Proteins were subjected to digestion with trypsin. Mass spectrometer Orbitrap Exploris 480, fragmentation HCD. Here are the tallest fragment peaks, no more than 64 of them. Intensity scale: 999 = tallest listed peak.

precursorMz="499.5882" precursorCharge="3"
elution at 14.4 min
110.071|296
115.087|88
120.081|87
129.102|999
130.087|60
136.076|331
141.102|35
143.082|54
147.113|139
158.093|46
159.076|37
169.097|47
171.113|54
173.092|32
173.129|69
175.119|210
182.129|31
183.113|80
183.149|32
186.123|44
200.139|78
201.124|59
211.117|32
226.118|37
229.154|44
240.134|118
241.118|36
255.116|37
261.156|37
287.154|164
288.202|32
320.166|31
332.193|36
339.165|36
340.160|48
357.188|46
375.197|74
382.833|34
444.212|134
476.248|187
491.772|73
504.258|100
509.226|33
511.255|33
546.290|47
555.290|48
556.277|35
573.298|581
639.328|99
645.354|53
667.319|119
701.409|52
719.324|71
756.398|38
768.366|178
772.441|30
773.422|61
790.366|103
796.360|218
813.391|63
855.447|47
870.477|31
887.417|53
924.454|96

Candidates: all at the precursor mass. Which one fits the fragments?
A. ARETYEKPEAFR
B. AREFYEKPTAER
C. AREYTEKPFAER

AREFYEKPTAER, labeled B. Matched fragment ions of the b and y series: 2 for A, 11 for B and 3 for C.

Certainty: almost certain, 99%
What each peak is: y5 573.298, immonium Y 136.076, b6 796.360, y1 175.119, y4 476.248, a6 768.366, y5 2+ 287.154, b5 667.319, b4 504.258, a5 639.328, b7 924.454, immonium F 120.081, y3 375.197, b3-NH3 340.160, y5-H2O 555.290, b3 357.188, y1-NH3 158.093, y5-NH3 556.277, b8 2+ 511.255, b2-NH3 211.117